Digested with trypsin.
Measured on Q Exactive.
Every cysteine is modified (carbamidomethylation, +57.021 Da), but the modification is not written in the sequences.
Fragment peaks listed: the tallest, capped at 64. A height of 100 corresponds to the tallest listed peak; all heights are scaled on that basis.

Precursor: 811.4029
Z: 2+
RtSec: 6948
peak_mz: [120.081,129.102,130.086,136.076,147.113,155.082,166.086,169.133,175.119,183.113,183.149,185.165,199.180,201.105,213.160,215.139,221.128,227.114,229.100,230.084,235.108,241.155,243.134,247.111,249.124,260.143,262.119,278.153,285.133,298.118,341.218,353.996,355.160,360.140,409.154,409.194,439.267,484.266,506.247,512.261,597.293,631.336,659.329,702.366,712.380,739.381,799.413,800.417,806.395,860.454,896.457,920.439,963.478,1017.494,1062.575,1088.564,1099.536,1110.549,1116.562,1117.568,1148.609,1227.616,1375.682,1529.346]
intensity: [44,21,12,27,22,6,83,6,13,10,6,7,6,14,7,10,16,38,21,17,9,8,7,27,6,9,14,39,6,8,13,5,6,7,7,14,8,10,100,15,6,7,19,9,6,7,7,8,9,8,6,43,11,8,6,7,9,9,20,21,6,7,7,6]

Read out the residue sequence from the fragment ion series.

The neutral mass of the precursor (m/z 811.4029, 2+) is 1620.791 Da.

y ladder from the C-terminus, baseline water + proton = 19.018:
y1 147.113: +128.095 = K
y2 278.153: +131.040 = M
y3 409.194: +131.041 = M
y4 506.247: +97.053 = P
y6 702.366: +196.119 = perhaps P + V (order unknown)
y8 963.478: +261.112 = perhaps F + N (order unknown)
y9 1110.549: +147.071 = F
MH+ - last y ion: 511.25 = residues not identified by this step

b fragments, read from the N-terminus, starting with one proton (1.007):
b? 262.119: +261.112 = perhaps F + N (order unknown)
b? 512.261: +250.142 = perhaps H + L/I (order unknown)
b? 659.329: +147.068 = F
b? 806.395: +147.066 = F
b? 920.439: +114.044 = N
b? 1017.494: +97.055 = P
b? 1116.562: +99.068 = V

Together the steps give <gap 261.112><gap 250.142>FFNPVPMMK, with each open stretch written as its mass.

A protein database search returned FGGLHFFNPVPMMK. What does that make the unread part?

261.112 Da is FGG, whose residues add up to 261.111.
250.142 Da is LH, whose residues add up to 250.143.
Peptide mass: 1620.795 Da (calculated).

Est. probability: 99%
Fragment ions: 147.113 y1+; 278.153 y2+; 409.194 y3+; 506.247 y4+; 702.366 y6+; 963.478 y8+; 1110.549 y9+; 262.119 b3+; 512.261 b5+; 659.329 b6+; 806.395 b7+; 920.439 b8+; 1017.494 b9+; 1116.562 b10+; 129.102 y1-H2O+; 130.086 y1-NH3+; 260.143 y2-H2O+; 1099.536 b10-NH3+; 484.266 a5+; 631.336 a6+; 1088.564 a10+; 201.105 PM-CO internal; 229.100 PM internal; 285.133 HF internal; 360.140 PMM internal; 120.081 immonium F; 1117.568 b10+ isotope